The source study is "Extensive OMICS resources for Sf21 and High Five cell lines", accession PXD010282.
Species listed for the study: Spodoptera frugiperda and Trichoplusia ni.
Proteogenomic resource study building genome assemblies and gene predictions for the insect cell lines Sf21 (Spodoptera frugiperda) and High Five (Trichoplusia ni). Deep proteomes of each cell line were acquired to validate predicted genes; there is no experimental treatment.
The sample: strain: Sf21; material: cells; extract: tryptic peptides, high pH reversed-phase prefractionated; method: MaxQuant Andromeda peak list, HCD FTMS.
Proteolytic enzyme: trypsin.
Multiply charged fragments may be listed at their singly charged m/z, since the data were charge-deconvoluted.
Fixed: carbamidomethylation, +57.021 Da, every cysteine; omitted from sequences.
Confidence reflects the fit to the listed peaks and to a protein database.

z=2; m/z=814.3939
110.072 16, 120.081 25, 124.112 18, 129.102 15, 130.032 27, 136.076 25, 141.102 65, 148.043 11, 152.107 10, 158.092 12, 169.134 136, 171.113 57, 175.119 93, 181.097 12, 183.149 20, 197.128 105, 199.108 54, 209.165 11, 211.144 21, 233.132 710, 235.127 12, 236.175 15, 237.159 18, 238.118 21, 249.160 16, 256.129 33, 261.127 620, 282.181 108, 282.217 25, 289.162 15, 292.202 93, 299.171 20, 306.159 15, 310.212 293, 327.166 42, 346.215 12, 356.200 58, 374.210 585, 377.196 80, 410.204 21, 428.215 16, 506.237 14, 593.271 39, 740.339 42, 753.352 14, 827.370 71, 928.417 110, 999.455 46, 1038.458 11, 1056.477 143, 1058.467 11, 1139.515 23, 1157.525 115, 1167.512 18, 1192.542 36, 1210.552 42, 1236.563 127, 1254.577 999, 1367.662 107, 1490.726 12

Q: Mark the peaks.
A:
1254.577,y12
233.132,a2
261.127,b2
374.210,b3
310.212,b3-CH4SO
1056.477,y10
1236.563,y12-H2O
1157.525,y11
928.417,y8
1367.662,y13
197.128,b2-CH4SO
175.119,y1
377.196,y3
827.370,y7
356.200,b3-H2O
171.113,internal PT-CO
199.108,internal PT
999.455,y9
327.166,internal PTGA
740.339,y6
593.271,y5
256.129,internal PTG
120.081,imm(F)
1139.515,y11-H2O
238.118,internal PTG-H2O
211.144,internal LP
183.149,internal LP-CO
428.215,internal PTGAT
306.159,y2
506.237,y4
181.097,internal PT-H2O
158.092,y1-NH3
346.215,a3
1038.458,y10-H2O

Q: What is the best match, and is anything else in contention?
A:
* M[+15.9949]ILPTGATSFSEAMR [secure]

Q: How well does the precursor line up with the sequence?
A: Using the theoretical m/z of 814.3946, one obtains an error of -0.8 ppm.

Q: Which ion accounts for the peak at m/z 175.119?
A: mz=175.119; ion=y1; description=the last residue (R), charge 1+

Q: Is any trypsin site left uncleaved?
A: None present.

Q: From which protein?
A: Enolase (LOC118269470, A0A9R0D522, Spodoptera frugiperda), residues 182 to 196 (shared; other genes: 2).